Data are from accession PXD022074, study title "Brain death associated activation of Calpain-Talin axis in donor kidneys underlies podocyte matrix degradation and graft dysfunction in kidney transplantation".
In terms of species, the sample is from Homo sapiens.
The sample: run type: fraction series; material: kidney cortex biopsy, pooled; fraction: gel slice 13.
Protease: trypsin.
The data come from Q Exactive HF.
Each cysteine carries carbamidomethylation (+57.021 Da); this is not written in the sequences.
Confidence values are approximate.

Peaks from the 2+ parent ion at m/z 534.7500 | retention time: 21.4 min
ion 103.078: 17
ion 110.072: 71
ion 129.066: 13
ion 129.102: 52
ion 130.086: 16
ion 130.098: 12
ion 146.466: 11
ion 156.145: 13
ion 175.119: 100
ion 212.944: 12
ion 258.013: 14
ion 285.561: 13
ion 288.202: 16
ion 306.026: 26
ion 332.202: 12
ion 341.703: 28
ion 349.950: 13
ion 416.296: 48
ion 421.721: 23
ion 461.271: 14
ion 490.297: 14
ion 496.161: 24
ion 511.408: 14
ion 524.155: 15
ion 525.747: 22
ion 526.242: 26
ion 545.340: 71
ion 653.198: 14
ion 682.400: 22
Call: [Gln->pyro-Glu]-QDCHEKIR [secure]
Modified residues: cyclisation to pyroglutamate on the N-terminus; Monoisotopic mass: 1067.4818 Da; Backbone bonds with an ion: 6 of 7; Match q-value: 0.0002; Precursor neutral mass: 1067.485 Da
Peak identities: imm(H) = 110.072, y1 = 175.119, y2 = 288.202, y5++ = 341.703, y3 = 416.296, y6++ = 421.721, a4 = 496.161, b4 = 524.155, prec-H2O++ = 525.747, y4 = 545.340, b5 = 653.198, y5 = 682.400